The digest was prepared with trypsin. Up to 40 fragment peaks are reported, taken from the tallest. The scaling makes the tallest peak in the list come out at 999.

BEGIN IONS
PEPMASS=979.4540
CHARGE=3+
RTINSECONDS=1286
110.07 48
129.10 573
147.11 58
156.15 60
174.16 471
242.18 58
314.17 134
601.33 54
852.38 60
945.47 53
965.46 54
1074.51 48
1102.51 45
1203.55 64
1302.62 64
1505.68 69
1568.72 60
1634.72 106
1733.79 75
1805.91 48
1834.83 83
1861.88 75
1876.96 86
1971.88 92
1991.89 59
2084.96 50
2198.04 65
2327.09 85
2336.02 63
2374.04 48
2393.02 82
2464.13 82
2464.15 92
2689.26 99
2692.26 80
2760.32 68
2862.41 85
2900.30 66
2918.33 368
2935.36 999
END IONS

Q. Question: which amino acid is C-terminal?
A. The residue is lysine (K).

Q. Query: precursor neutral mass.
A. The calculation (m/z − 1.00728) × 3 returns 2935.340 Da.

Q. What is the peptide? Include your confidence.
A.
- EDVEHELLHHEHEVEESEQGPAGATK | 90%

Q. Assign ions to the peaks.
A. y1 +K (147.11), y7 (601.33), y10 +SEQ (945.47), y11 +E (1074.51), y12 +E (1203.55), y13 +V (1302.62), y15 +HE (1568.72), y17 +HE (1834.83), y18 +H (1971.88), y19 +L (2084.96), y20 +L (2198.04), y21 +E (2327.09), y22 +H (2464.15), y24 +VE (2692.26), b7 (852.38), b8 +L (965.46), b9 +H (1102.51), b12 +HEH (1505.68), b13 +E (1634.72), b14 +V (1733.79), b16 +EE (1991.89), b19 +SEQ (2336.02), b20 +G (2393.02), y1-H2O (129.10), H immonium (110.07)